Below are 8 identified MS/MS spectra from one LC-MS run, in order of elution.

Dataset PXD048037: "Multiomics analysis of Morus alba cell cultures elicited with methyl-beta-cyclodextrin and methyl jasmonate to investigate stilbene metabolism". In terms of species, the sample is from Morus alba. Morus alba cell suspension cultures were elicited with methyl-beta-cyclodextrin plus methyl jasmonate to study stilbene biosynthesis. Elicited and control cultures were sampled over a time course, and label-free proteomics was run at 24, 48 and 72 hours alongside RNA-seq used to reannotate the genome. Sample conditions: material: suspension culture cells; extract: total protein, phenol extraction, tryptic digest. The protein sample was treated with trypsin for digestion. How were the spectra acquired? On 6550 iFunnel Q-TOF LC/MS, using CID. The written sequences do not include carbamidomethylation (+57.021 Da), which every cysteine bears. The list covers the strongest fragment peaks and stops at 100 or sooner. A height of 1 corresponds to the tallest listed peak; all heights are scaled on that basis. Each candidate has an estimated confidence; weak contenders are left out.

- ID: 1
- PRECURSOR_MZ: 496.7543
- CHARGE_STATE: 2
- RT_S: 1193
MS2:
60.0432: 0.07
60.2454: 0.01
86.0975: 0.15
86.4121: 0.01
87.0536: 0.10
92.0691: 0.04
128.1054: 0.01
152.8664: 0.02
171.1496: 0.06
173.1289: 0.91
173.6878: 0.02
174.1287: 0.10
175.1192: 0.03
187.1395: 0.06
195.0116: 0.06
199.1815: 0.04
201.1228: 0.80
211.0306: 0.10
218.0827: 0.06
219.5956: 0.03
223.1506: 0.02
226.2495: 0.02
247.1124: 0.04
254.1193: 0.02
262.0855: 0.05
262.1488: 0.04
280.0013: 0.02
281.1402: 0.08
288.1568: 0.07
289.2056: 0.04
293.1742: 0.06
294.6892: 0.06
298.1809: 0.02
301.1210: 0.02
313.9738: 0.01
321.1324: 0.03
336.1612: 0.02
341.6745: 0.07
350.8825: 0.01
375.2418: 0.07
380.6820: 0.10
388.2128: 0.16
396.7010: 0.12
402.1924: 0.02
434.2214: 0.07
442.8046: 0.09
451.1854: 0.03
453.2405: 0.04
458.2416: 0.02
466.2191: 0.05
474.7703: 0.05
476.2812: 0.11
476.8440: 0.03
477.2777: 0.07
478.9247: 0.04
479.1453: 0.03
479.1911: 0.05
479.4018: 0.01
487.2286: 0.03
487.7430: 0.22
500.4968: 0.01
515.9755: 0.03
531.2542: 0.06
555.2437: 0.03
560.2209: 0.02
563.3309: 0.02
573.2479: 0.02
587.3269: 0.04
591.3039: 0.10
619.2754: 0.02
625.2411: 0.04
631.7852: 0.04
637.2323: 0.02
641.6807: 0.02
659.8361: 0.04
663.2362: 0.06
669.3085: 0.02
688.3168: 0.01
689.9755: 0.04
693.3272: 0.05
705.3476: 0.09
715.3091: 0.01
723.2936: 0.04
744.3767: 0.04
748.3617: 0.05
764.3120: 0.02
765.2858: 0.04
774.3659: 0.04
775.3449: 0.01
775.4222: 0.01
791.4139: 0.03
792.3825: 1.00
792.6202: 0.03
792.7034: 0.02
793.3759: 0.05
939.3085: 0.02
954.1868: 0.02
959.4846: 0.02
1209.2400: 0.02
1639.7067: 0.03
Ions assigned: 175.12 is y1+ +R, 262.15 is y2+ +S, 375.24 is y3+ +L, 476.28 is y4+ +T, 591.30 is y5+ +D, 705.35 is y6+ +N, 792.38 is y7+ +S, 396.70 is y7++, 453.24 is y8++ +I, 201.12 is b2+ +SI, 288.16 is b3+ +S, 402.19 is b4+ +N, 688.32 is y6-NH3+, 774.37 is y7-H2O+, 775.34 is y7-NH3+, 60.04 is a1+, 173.13 is a2+, 487.74 is precursor-H2O++, 86.10 is imm(L/I), 87.05 is imm(N)
ID: SISNDTLSR
Confidence: near certain, 99%
Calculated mass: 991.4934 Da
Explained intensity: 56%
Bond coverage: 8 of 8
Residues the ladder does not order: none

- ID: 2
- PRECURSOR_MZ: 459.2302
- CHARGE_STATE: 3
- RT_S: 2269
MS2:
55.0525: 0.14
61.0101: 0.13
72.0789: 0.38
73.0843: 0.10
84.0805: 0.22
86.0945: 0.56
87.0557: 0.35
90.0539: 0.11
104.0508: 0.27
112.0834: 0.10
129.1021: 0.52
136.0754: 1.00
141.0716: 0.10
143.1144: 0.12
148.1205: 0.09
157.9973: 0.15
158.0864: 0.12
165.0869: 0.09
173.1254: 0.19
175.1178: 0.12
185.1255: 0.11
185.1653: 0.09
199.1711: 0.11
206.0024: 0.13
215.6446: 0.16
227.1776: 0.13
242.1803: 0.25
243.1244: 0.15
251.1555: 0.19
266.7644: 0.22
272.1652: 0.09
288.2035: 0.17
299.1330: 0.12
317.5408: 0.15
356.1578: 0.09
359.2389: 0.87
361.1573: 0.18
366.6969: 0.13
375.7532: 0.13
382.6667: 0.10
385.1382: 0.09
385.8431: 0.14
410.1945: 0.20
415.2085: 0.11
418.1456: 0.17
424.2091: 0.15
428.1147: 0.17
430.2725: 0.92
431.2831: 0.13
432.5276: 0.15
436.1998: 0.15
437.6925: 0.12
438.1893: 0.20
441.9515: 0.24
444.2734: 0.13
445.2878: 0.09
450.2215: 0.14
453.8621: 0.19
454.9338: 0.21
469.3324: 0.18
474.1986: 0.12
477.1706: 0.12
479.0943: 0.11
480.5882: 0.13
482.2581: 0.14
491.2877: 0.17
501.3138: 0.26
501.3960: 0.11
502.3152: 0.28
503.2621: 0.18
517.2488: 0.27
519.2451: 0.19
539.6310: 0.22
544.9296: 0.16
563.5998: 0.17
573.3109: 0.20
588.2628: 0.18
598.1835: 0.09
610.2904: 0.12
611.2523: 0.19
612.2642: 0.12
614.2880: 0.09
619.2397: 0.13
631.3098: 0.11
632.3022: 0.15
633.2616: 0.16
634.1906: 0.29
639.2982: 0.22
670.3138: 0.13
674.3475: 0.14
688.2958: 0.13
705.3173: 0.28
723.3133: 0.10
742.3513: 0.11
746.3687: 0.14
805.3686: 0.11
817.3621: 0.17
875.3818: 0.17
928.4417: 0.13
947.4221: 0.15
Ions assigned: 175.12 is y1+ +R, 288.20 is y2+ +L, 359.24 is y3+ +A, 430.27 is y4+ +A, 215.64 is y4++, 501.31 is y5+ +A, 631.31 is b5+, 875.38 is b7+ +DE, 438.19 is b7++, 243.12 is b4-NH3++, 614.29 is b5-NH3+, 84.08 is imm(K-NH3), 86.09 is imm(L/I), 104.05 is imm(M)
ID: LKEMEDEAAALR
Confidence: very likely, 90%
Calculated mass: 1374.6813 Da
Explained intensity: 23%
Bond coverage: 6 of 11
Residues the ladder does not order: L1-E5, D6-E7

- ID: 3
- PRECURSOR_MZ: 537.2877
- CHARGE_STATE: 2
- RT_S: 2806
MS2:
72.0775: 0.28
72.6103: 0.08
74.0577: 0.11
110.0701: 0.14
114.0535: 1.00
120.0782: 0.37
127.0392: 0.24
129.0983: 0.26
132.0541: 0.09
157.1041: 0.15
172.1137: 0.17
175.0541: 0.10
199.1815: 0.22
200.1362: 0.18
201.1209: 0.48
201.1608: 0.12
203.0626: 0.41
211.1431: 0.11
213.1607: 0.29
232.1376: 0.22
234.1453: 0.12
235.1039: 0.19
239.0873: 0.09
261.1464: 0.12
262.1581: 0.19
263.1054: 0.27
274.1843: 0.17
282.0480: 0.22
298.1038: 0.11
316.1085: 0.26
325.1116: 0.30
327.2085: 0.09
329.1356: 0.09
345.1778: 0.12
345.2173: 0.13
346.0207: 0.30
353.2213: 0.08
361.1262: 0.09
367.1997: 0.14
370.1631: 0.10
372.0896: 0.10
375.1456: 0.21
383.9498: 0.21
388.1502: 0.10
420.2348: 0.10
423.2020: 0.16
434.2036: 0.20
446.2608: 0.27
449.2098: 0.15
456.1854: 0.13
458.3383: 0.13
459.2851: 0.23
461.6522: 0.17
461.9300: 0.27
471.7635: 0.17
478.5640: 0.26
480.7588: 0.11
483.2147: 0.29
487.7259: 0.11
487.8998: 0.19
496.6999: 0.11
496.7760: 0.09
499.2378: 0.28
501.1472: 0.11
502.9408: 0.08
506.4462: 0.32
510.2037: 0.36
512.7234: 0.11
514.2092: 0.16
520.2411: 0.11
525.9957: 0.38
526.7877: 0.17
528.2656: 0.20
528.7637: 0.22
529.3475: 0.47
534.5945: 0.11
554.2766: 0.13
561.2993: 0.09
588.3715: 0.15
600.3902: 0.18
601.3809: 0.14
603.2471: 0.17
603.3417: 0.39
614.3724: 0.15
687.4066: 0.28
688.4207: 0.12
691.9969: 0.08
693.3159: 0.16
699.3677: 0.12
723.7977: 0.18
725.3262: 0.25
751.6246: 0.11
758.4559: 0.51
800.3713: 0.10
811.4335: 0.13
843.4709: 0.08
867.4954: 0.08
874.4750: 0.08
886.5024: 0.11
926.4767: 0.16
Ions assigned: 274.18 is y2+ +VR, 345.22 is y3+ +A, 529.35 is y5+ +AL, 600.39 is y6+ +A, 687.41 is y7+ +S, 758.46 is y8+ +A, 480.76 is y10++ +SD, 114.05 is b1+ +(ac)-A, 316.11 is b3+ +SD, 800.37 is b9+, 327.21 is y3-H2O+, 298.10 is b3-H2O+, 528.27 is precursor-H2O++, 528.76 is precursor-NH3++, 72.08 is imm(V)
ID: (ac)-ASDASAALAVR
Confidence: very likely, 90%
Calculated mass: 1072.5513 Da
Explained intensity: 22%
Bond coverage: 7 of 10
Residues the ladder does not order: S2-D3, A7-L8, V10-R11

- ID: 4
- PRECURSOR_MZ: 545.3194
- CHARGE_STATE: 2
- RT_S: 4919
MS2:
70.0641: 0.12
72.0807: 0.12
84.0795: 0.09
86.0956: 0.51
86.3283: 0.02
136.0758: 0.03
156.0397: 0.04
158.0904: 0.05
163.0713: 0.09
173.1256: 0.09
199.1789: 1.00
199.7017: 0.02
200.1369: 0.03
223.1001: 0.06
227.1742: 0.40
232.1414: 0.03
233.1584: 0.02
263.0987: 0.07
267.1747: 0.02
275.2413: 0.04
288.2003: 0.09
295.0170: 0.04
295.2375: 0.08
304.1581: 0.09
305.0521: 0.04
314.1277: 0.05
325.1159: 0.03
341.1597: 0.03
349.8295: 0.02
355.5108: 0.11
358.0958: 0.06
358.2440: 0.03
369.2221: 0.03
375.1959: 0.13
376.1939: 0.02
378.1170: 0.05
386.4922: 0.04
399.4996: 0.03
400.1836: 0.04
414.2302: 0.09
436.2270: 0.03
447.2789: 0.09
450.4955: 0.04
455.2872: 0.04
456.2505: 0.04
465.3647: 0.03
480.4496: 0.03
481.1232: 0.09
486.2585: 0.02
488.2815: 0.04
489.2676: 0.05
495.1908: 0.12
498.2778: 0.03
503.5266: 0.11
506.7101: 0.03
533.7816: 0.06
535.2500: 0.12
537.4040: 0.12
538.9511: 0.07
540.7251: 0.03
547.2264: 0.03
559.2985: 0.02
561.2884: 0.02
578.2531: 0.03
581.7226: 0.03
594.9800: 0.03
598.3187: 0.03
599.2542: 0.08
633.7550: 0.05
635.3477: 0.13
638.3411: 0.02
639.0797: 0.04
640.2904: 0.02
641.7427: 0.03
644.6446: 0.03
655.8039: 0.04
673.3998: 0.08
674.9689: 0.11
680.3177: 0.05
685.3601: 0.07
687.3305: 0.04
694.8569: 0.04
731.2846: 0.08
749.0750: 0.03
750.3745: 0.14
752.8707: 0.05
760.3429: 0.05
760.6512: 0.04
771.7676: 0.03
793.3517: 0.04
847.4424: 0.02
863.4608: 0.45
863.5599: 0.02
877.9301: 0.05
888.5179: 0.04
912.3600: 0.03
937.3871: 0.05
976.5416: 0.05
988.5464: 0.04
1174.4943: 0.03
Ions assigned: 304.16 is y2+ +ER, 375.20 is y3+ +A, 488.28 is y4+ +I, 635.35 is y5+ +F, 750.37 is y6+ +D, 863.46 is y7+ +I, 976.54 is y8+ +I, 227.17 is b2+ +LI, 455.29 is b4+ +ID, 158.09 is y1-NH3+, 199.18 is a2+, 489.27 is int. IIDF, 86.10 is imm(L/I)
ID: LIIDFIAER
Confidence: near certain, 99%
Calculated mass: 1088.6230 Da
Explained intensity: 42%
Bond coverage: 7 of 8
Residues the ladder does not order: E8-R9

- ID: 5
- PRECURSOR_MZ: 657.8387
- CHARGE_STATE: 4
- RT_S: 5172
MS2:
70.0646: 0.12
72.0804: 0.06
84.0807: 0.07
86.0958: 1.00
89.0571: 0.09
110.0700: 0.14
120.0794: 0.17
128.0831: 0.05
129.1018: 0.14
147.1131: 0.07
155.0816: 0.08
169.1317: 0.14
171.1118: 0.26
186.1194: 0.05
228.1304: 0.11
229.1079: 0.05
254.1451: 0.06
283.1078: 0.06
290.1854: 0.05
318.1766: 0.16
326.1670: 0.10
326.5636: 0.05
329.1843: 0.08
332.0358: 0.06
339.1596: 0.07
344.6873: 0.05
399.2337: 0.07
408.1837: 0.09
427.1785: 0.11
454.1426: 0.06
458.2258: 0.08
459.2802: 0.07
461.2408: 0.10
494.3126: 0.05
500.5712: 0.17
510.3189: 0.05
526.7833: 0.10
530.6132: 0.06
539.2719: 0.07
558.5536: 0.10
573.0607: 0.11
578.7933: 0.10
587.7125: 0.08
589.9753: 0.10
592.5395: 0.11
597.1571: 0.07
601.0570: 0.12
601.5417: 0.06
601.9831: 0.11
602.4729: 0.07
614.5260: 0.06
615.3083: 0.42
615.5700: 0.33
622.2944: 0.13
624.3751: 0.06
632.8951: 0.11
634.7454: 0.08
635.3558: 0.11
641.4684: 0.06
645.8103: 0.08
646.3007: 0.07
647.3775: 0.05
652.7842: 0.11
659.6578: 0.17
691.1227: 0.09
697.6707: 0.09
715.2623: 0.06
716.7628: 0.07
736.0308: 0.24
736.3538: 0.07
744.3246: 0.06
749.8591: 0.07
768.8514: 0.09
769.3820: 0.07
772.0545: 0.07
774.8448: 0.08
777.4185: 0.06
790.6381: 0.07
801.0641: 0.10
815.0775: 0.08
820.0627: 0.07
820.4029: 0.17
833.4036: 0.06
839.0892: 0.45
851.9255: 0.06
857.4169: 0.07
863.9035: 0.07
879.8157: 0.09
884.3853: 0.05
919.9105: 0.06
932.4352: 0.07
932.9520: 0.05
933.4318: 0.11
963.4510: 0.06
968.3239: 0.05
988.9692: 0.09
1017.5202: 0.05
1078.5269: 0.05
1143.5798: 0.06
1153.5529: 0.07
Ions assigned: 147.11 is y1+ +K, 318.18 is y3+ +GN, 1078.53 is y9+, 645.81 is y11++ +PD, 749.86 is y13++ +AH, 863.90 is y15++ +LD, 932.44 is y16++ +H, 988.97 is y17++ +L, 659.66 is y17+++, 801.06 is y21+++, 820.06 is y22+++ +G, 615.31 is y22++++, 839.09 is y23+++ +G, 171.11 is b2+ +LG, 228.13 is b3+ +G, 539.27 is b6+ +PVD, 129.10 is y1-H2O+, 1143.58 is y20-H2O++, 326.17 is int. PDI, 70.06 is imm(P), 72.08 is imm(V), 84.08 is imm(K-NH3), 86.10 is imm(L/I), 110.07 is imm(H), 120.08 is imm(F), 820.40 is y22+++ 13C
ID: LGGPVDILHLDAHPDIYHAFEGNK
Confidence: near certain, 99%
Calculated mass: 2627.3132 Da
Explained intensity: 41%
Bond coverage: 12 of 23
Residues the ladder does not order: P4-D6, L10-D11, A12-H13, P14-D15, I16-E21, G22-N23

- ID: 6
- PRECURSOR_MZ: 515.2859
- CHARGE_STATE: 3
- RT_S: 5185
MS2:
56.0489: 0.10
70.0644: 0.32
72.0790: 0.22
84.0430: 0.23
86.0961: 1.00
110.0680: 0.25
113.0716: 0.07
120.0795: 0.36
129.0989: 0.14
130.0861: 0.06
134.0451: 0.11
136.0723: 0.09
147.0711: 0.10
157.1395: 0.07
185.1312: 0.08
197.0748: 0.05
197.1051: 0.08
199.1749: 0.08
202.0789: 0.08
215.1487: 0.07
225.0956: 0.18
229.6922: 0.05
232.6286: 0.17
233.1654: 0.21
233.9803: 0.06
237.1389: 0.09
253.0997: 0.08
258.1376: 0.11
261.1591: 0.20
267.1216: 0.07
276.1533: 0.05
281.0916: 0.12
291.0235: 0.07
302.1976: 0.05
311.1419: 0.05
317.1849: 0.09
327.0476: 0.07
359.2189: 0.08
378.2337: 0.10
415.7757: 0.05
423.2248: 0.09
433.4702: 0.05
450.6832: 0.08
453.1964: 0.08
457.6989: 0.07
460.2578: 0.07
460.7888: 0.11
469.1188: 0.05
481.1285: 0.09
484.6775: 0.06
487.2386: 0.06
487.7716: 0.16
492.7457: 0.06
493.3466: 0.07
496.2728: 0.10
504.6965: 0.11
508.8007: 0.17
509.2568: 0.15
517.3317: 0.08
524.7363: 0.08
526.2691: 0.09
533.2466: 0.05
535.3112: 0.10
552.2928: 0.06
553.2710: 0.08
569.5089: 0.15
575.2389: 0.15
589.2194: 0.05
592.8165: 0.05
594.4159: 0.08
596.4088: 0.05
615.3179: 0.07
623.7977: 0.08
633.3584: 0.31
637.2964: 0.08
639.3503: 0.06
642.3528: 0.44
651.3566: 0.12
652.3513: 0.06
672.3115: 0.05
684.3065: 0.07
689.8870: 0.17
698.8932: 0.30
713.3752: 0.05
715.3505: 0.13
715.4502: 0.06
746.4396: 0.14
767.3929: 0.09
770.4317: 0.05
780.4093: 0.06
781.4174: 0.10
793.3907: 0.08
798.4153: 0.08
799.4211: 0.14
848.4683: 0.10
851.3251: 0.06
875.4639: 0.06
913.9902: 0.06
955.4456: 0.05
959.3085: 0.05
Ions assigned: 276.15 is y2+ +EK, 423.22 is y3+ +F, 633.36 is y5+ +PL, 317.18 is y5++, 746.44 is y6+ +I, 535.31 is y9++ +HSV, 592.82 is y10++ +D, 642.35 is y11++ +V, 698.89 is y12++ +L, 261.16 is b2+ +FL, 798.42 is b7+, 130.09 is y1-NH3+, 689.89 is y12-H2O++, 780.41 is b7-H2O+, 233.17 is a2+, 70.06 is imm(P), 72.08 is imm(V), 84.04 is imm(E-H2O), 86.10 is imm(L/I), 120.08 is imm(F)
ID: FLVDHSVIPLFEK
Confidence: very likely, 90%
Calculated mass: 1542.8446 Da
Explained intensity: 39%
Bond coverage: 8 of 12
Residues the ladder does not order: H5-V7, P9-L10, E12-K13

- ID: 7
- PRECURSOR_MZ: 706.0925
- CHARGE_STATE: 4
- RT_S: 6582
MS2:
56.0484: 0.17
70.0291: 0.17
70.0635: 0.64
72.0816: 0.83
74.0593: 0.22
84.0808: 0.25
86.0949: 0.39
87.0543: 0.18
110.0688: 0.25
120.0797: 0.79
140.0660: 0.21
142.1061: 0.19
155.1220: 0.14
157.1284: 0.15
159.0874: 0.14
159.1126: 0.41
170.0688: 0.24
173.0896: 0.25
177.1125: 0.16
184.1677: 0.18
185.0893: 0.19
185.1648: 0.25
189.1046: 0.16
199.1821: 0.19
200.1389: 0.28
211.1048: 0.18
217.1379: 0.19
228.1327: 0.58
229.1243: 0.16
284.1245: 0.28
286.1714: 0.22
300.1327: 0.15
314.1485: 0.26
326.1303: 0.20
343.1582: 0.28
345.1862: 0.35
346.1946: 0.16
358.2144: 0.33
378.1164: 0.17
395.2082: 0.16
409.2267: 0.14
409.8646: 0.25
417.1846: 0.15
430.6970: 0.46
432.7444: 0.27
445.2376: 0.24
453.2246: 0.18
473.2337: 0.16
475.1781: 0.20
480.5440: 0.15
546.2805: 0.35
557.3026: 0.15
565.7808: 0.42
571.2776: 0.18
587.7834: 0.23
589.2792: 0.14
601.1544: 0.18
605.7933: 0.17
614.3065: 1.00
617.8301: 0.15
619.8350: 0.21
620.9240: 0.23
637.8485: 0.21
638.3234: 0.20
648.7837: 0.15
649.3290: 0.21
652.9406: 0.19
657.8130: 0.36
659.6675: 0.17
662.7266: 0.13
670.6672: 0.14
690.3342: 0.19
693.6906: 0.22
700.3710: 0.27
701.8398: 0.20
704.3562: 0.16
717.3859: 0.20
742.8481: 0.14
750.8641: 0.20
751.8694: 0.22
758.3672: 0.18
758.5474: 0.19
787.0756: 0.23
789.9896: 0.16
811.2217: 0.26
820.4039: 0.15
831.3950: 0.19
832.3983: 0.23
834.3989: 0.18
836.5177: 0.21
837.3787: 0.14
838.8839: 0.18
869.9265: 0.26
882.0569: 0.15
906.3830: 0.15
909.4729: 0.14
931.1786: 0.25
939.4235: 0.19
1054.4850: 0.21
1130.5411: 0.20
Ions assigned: 409.23 is y3+ +PHR, 546.28 is y4+ +H, 758.37 is y6+ +PD, 453.22 is y7++ +F, 1130.54 is y10+ +PAG, 565.78 is y10++, 614.31 is y11++ +P, 409.86 is y11+++, 657.81 is y12++ +S, 750.86 is y14++ +SV, 939.42 is y17++ +DDF, 228.13 is b2+ +NL, 343.16 is b3+ +D, 700.37 is b6+ +PFL, 831.40 is b7+ +M, 605.79 is y11-NH3++, 211.10 is b2-NH3+, 326.13 is b3-NH3+, 87.05 is a1+, 200.14 is a2+, 701.84 is precursor-NH3++++, 358.21 is int. LML, 473.23 is int. LDPF, 475.18 is int. MLDD, 70.06 is imm(P), 72.08 is imm(V), 86.09 is imm(L/I), 110.07 is imm(H), 120.08 is imm(F)
ID: NLDPFLMLDDFSVSPPAGFPDHPHR
Confidence: near certain, 99%
Calculated mass: 2820.3330 Da
Explained intensity: 40%
Bond coverage: 13 of 24
Residues the ladder does not order: N1-L2, P4-L6, D9-F11, S12-V13, P16-G18, P20-D21, P23-R25

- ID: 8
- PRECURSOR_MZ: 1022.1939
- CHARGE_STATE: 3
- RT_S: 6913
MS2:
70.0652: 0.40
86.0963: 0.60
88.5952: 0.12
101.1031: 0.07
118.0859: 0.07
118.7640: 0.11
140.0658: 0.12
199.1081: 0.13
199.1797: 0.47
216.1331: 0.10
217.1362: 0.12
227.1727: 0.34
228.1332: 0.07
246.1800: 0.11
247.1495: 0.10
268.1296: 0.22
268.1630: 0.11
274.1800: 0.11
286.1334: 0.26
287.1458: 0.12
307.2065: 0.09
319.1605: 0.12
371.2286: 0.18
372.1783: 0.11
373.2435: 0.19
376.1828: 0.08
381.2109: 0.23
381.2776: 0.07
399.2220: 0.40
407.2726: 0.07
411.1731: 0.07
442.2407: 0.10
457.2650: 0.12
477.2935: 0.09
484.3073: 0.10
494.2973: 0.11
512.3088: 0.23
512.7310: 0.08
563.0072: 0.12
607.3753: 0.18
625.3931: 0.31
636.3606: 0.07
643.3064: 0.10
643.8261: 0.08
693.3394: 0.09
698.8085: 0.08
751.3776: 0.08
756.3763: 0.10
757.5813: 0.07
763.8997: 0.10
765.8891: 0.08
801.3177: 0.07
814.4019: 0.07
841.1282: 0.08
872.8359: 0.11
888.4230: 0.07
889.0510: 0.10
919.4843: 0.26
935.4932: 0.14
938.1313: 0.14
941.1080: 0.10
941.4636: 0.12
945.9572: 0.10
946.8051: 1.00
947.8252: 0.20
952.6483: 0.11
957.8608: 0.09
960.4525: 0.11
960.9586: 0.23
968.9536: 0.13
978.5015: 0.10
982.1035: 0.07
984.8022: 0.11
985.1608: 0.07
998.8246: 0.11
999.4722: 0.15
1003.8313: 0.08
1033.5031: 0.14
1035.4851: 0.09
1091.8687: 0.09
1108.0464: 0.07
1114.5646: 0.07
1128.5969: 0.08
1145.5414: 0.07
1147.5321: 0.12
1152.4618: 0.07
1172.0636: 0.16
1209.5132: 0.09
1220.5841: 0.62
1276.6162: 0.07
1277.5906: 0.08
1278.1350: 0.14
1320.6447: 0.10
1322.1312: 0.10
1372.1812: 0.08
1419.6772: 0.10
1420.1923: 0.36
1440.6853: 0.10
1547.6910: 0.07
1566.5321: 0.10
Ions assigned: 246.18 is y2+ +VK, 636.36 is y5+ +YLN, 919.48 is y8+ +PGE, 1440.69 is y12+, 1172.06 is y19++, 1220.58 is y20++ +P, 1320.64 is y22++ +SI, 1419.68 is y24++ +PT, 227.17 is b2+ +LL, 512.31 is b5+ +PTS, 625.39 is b6+ +I, 407.27 is b4-H2O+, 494.30 is b5-H2O+, 607.38 is b6-H2O+, 199.18 is a2+, 399.22 is int. LPTS, 70.07 is imm(P), 86.10 is imm(L/I)
ID: LLPTSIPYDFNIHIMDFQPGEYLNVK
Confidence: very likely, 90%
Calculated mass: 3063.5416 Da
Explained intensity: 32%
Bond coverage: 9 of 25
Residues the ladder does not order: P3-T4, Y8-I14, M15-Q18, P19-E21, Y22-N24, V25-K26